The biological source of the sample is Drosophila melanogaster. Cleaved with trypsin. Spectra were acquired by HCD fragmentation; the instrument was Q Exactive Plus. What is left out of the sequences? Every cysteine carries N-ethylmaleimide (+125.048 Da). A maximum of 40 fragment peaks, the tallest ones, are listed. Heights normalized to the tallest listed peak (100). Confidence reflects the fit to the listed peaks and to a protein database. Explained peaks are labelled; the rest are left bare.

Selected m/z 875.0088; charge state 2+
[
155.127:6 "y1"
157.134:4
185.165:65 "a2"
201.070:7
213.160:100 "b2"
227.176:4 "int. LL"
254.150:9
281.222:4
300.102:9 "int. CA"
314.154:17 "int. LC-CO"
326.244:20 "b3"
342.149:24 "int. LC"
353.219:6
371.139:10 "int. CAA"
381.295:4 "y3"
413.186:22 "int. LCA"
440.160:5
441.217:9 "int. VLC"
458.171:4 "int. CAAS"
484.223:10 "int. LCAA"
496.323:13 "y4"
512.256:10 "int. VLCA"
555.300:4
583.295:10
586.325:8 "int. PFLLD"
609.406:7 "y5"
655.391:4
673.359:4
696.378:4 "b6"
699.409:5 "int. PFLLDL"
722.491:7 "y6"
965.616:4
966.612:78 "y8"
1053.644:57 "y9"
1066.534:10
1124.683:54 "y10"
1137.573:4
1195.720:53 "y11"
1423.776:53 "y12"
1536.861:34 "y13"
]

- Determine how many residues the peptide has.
  15 residues.

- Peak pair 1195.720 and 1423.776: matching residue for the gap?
  The gap amounts to 228.056; the matching residue is cysteine (C) with N-ethylmaleimide at residue mass 228.057.

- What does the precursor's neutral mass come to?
  The m/z less the proton mass (1.00728), all multiplied by 2, is 1748.003 Da.

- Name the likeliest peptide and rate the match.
  IVLCAASPFLLDLLK[+8.0142]
Estimated confidence: confident, 99%

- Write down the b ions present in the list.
  b2, b3 and b6.

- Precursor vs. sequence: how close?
  The m/z should be 875.0092 in theory, so the error is -0.4 ppm.

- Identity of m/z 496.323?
  Assignment for m/z 496.323: y4, i.e. the last 4 residues (DLLK), charge 1+.

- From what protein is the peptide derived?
  Transcription activator GAGA (Trl, Q08605), residues 50 to 64.